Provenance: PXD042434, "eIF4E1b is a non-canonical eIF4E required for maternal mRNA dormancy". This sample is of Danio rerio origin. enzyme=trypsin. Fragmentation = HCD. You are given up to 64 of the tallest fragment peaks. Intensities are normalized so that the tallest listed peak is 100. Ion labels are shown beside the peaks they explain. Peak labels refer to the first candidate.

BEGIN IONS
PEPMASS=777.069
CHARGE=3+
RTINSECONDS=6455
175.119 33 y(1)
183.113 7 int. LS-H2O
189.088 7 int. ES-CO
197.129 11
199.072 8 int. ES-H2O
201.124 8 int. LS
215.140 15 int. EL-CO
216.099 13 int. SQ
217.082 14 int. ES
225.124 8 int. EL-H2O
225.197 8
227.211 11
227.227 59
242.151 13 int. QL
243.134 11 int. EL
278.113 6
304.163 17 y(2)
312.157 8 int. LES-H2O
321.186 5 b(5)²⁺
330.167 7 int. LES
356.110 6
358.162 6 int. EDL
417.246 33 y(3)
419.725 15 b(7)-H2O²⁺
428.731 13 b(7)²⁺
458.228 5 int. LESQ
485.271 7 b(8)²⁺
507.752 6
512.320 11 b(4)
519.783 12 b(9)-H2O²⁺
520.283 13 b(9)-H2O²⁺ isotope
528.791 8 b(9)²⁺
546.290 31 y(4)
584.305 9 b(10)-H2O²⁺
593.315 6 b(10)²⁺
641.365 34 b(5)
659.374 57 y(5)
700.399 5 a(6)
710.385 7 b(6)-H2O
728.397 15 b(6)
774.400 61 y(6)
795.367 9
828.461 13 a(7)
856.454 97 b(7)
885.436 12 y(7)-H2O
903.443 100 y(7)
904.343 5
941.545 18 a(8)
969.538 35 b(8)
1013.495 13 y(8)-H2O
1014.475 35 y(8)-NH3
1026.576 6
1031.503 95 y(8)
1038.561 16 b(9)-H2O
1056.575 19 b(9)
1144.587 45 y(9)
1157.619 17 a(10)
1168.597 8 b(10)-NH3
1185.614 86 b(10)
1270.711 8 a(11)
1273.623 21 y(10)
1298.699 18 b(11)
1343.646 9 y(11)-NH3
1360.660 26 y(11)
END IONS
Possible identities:
  IRELESQLSELQEDLELER	confident, 99%
Chemical formula: C98H165N27O38 | Intensity explained: 91% | Protein: Myosin-9 isoform X1 (myh9b, A0AC58J082) | Residues: 1109-1127 | Species: Danio rerio | Measured neutral mass: 2328.185 Da